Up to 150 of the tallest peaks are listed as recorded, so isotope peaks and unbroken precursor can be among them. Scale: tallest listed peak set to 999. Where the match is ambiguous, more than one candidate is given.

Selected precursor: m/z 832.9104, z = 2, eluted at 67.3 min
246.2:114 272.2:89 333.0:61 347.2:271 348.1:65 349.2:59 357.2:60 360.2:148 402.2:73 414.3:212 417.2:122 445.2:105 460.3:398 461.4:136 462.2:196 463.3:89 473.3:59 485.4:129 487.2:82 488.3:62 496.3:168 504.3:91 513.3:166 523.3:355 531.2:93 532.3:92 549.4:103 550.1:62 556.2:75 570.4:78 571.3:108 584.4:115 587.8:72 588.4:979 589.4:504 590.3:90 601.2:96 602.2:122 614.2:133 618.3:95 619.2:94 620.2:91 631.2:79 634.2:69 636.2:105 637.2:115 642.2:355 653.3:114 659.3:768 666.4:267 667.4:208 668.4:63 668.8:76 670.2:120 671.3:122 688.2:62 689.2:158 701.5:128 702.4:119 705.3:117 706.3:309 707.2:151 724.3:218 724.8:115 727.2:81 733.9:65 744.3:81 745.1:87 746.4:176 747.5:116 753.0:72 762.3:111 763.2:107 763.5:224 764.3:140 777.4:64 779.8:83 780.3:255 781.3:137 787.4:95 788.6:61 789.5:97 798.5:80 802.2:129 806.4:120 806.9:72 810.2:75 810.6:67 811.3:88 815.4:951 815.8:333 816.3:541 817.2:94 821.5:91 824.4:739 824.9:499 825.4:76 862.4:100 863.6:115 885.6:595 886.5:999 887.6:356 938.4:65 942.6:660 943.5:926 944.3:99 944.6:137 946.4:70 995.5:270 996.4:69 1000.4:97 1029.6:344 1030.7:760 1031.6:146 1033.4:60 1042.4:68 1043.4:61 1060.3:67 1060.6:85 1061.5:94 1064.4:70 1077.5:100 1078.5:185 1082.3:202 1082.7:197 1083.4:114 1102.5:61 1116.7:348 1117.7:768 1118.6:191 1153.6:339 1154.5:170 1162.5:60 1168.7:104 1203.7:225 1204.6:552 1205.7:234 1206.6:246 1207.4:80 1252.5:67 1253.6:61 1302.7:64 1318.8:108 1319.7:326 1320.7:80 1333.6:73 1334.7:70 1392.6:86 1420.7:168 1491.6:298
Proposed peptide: FANESSSGPSLQLTAR [0.99]
Chemical formula: C70H113N21O26
Mass error: -6.2 ppm
Bonds covered: 11 of 15
Precursor neutral mass: 1663.806 Da
Residues whose order the peaks leave open: F1-E4, A15-R16
Fragment ions:
y5: 588.4
y9: 942.6
y8: 885.6
y5+i: 589.4
y4: 460.3
y11: 1116.7
y10: 1029.6
b7-NH3: 706.3
y3: 347.2
b8: 780.3
y12: 1203.7
b4: 462.2
b7-NH3+i: 707.2
b8+i: 781.3
y4+i: 461.4
y6: 701.5
b7-H2O: 705.3
y2: 246.2
b8-H2O: 762.3
b13: 1318.8
y5-NH3: 571.3
b4-NH3: 445.2
b6: 636.2
b5: 549.4
b11: 1077.5
b6-H2O: 618.3
y5-H2O: 570.4
b10-H2O: 946.4
y7: 788.6

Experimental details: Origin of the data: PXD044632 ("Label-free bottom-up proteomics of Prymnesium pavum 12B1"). The sample was sourced from Prymnesium parvum. Recorded for this sample: strain: 12B1; material: lyophilized cell pellet; extract: tryptic peptides (urea/SDS lysate). Proteins were proteolysed with trypsin. Acquisition details: instrument Orbitrap Fusion, fragmentation CID. Fragment m/z values are accurate only to about 0.5.